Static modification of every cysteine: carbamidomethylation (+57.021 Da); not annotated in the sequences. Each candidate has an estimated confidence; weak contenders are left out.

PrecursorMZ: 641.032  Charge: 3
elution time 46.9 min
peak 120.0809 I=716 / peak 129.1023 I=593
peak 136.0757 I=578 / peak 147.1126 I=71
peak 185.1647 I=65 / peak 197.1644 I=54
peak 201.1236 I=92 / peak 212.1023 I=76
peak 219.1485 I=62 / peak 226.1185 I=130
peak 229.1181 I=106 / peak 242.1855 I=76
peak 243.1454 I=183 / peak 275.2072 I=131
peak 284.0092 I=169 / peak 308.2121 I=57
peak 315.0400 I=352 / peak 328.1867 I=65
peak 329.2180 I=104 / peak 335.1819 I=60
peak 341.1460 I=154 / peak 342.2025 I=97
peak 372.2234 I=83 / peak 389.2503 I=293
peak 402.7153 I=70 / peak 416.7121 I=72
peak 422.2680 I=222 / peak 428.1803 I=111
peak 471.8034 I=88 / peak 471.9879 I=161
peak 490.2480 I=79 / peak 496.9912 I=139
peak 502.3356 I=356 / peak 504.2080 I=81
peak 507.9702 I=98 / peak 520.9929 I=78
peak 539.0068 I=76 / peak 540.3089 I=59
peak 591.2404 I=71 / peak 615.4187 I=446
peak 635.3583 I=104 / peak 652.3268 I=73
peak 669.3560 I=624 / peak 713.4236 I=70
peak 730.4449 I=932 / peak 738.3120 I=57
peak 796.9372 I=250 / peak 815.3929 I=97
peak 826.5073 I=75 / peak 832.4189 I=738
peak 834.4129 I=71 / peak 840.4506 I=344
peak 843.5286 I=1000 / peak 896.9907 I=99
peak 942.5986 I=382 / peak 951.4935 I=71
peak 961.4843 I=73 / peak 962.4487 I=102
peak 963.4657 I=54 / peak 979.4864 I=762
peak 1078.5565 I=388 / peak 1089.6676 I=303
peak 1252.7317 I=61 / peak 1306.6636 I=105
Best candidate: KLSPNEYFVLDIINKK, probability 99%
Modifications: none | Share of listed intensity explained: 87% | Measured neutral mass: 1920.074 Da
What each peak is: 147.1126 is y1 +K, 275.2072 is y2 +K, 389.2503 is y3 +N, 502.3356 is y4 +I, 615.4187 is y5 +I, 308.2121 is y5 2+, 730.4449 is y6 +D, 843.5286 is y7 +L, 422.2680 is y7 2+, 942.5986 is y8 +V, 471.8034 is y8 2+, 1089.6676 is y9 +F, 1252.7317 is y10 +Y, 796.9372 is y13 2+ +PNE, 840.4506 is y14 2+ +S, 896.9907 is y15 2+ +L, 242.1855 is b2 +KL, 329.2180 is b3 +S, 540.3089 is b5 +PN, 669.3560 is b6 +E, 335.1819 is b6 2+, 832.4189 is b7 +Y, 416.7121 is b7 2+, 979.4864 is b8 +F, 490.2480 is b8 2+, 1078.5565 is b9 +V, 1306.6636 is b11 +LD, 129.1023 is y1-H2O, 372.2234 is y3-NH3, 713.4236 is y6-NH3, 826.5073 is y7-NH3, 652.3268 is b6-NH3, 815.3929 is b7-NH3, 961.4843 is b8-H2O, 951.4935 is a8, 635.3583 is precursor-NH3 3+, 201.1236 is int LS, 212.1023 is int PN, 229.1181 is int LD, 243.1454 is int NK, 328.1867 is int VLD, 341.1460 is int PNE, 342.2025 is int LDI, 428.1803 is int SPNE, 504.2080 is int PNEY, 120.0809 is F immonium, 136.0757 is Y immonium

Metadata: Taxonomy: Homo sapiens. The fragmentation method was HCD.